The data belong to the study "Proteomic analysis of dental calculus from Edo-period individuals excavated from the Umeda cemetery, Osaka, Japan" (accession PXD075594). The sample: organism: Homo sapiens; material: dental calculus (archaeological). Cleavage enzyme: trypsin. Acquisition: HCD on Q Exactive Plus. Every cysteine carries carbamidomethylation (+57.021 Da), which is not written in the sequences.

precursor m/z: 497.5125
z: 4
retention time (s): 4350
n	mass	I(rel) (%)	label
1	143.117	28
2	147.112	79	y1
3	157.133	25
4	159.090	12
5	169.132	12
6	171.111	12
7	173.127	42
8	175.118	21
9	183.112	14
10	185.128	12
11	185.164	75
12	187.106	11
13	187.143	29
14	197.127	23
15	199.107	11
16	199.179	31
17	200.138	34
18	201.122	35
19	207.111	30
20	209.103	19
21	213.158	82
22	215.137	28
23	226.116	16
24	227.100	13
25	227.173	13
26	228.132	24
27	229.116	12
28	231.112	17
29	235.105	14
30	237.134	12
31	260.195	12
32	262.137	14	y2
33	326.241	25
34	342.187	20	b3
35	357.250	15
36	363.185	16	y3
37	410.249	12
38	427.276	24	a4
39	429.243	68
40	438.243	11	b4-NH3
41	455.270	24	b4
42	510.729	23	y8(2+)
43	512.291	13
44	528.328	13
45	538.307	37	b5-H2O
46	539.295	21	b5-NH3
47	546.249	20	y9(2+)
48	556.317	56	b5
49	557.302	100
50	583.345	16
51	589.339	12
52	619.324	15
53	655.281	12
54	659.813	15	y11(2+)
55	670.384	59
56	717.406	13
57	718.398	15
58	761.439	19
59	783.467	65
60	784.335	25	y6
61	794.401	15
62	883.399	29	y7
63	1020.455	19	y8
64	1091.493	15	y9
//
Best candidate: QRGITINIAHVEYETDK (high)
Modifications: none; Molecular formula: C86H139N25O29; Mass error: +1.9 ppm; Bonds covered: 11 of 16; Measured neutral mass: 1986.021 Da; Order not fixed by the main ion series: Q1-G3, N7-I8, E12-E14